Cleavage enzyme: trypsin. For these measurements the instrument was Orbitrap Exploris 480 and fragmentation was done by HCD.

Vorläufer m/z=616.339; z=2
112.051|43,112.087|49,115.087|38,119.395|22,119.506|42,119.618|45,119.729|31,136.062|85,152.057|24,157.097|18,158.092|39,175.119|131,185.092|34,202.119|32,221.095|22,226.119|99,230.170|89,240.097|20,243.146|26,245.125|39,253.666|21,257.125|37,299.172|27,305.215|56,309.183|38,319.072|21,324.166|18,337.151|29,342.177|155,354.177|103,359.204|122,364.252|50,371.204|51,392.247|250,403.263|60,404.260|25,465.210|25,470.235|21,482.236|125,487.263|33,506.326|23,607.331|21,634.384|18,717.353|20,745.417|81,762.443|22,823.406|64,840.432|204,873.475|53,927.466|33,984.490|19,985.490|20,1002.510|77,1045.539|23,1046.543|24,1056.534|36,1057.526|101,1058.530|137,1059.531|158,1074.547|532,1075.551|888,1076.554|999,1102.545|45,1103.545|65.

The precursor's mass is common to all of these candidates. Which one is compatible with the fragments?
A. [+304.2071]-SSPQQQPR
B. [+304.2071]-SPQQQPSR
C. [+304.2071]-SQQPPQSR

B = [+304.2071]-SPQQQPSR. Matching b and y ions: 3 for A, 7 for B and 5 for C.

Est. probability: 0.95
Ions assigned:
  392.25 b1
  840.43 y7
  342.18 y3-NH3
  175.12 y1
  482.24 internal PQQQ
  359.20 y3
  354.18 internal PQQ
  745.42 b4
  823.41 y7-NH3
  305.22 cleaved tag
  873.48 b5
  364.25 a1
  112.09 imm(R-NH3)
  158.09 y1-NH3
  245.13 y2-NH3
  487.26 y4
  470.24 y4-NH3
  607.33 p-H2O++